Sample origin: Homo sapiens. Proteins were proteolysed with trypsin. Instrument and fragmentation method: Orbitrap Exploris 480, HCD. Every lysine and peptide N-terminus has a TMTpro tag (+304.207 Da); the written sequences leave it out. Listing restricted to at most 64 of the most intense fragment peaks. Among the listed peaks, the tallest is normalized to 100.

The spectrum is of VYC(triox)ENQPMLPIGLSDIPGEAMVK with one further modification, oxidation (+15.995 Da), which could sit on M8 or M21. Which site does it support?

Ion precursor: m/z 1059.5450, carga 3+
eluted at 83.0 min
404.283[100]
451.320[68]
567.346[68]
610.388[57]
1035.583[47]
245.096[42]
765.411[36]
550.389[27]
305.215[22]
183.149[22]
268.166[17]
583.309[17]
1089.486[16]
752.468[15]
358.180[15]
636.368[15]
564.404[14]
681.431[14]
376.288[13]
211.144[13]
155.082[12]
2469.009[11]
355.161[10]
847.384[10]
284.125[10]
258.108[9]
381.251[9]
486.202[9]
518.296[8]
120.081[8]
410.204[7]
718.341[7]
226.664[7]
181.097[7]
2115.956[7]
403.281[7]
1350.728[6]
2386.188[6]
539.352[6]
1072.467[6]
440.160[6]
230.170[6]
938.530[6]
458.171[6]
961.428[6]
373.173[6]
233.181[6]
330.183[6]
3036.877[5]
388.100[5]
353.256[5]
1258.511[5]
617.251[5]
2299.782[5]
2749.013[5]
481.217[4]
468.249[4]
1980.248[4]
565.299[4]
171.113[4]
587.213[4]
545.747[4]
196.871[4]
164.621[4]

y7^2 at 518.296, y3 at 681.431 and y4 at 752.468 can be explained by M8 but not by M21. site: M8 | peptide: VYC(triox)ENQPM(ox)LPIGLSDIPGEAMVK.

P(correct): 90%
Labelled peaks: 451.320 = y1 | 550.389 = y2 | 681.431 = y3 | 752.468 = y4 | 938.530 = y6 | 1035.583 = y7 | 518.296 = y7^2 | 1350.728 = y10 | 404.283 = b1 | 567.346 = b2 | 718.341 = b3 | 847.384 = b4 | 961.428 = b5 | 1089.486 = b6 | 1072.467 = b6-NH3 | 376.288 = a1 | 539.352 = a2 | 155.082 = internal PG | 171.113 = internal IG | 183.149 = internal LP-CO | 211.144 = internal LP | 245.096 = internal PM(ox) | 258.108 = internal GEA | 268.166 = internal PIG | 284.125 = internal PGE | 355.161 = internal PGEA | 358.180 = internal PM(ox)L | 373.173 = internal GLSD | 381.251 = internal LPIG | 486.202 = internal PGEAM | 583.309 = internal PIGLSD | 305.215 = whole tag